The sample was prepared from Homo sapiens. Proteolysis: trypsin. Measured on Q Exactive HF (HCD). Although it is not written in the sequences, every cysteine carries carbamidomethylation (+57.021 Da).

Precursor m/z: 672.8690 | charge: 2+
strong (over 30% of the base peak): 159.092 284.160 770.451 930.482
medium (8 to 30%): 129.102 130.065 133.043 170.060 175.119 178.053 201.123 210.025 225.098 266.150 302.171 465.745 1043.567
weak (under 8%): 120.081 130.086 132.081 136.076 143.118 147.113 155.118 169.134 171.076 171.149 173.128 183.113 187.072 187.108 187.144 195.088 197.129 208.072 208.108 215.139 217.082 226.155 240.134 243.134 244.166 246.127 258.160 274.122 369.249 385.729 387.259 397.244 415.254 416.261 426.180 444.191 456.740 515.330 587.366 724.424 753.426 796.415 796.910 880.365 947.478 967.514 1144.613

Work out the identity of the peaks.
770.451: y7; 930.482: y8; 284.160: b3-H2O; 175.119: y1; 133.043: imm C(cam); 465.745: y8²⁺; 302.171: b3; 1043.567: y9; 201.123: b2; 173.128: a2; 274.122: int(LC); 187.144: int(TL-CO); 397.244: b4-H2O; 416.261: y3; 215.139: int(TL); 1144.613: y10; 385.729: y7²⁺; 387.259: a4; 183.113: b2-H2O; 415.254: b4; 515.330: y4; 246.127: int(LC-CO); 197.129: int(TL-H2O); 753.426: y7-NH3; 456.740: y8-H2O²⁺

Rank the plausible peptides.
LSTLCPSAVLQR (0.99)

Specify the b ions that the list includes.
b2, b3 and b4.